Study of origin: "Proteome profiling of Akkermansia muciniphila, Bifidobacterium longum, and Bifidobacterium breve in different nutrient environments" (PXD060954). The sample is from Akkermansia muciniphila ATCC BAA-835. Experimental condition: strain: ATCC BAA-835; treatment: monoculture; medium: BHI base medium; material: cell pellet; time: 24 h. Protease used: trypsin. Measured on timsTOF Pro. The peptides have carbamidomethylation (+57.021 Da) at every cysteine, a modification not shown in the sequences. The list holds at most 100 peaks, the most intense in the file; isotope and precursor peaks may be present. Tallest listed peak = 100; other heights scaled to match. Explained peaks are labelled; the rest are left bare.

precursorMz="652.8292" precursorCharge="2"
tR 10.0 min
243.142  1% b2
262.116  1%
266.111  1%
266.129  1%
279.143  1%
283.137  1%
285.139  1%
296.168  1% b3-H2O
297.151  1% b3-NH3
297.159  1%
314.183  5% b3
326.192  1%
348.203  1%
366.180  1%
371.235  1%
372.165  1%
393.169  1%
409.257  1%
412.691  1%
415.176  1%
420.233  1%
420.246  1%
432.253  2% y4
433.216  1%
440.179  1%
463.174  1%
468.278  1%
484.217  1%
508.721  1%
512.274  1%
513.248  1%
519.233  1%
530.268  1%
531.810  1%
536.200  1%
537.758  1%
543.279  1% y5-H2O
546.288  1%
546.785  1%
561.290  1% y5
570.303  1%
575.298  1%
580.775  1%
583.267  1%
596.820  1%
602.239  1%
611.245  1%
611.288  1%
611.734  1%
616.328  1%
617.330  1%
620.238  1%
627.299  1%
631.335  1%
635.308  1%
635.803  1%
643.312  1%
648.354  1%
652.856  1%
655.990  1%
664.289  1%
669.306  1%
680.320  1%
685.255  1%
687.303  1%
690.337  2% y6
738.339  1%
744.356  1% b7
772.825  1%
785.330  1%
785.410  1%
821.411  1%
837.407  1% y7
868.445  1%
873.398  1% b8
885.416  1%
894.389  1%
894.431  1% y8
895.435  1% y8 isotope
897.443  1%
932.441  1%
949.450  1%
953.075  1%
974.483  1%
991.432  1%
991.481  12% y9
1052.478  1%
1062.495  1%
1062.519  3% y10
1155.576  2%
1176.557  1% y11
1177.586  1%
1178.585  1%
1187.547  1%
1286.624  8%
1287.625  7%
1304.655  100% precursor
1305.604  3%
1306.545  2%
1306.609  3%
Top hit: KNAPGFEESVAR
How sure: very high
Elemental formula: C56H89N17O19
Monoisotopic mass: 1303.6521 Da
Cleavages seen: 8 of 11
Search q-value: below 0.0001
Protein's organism: Akkermansia muciniphila
Precursor neutral mass: 1303.644 Da
Order not fixed by the main ion series: S9-R12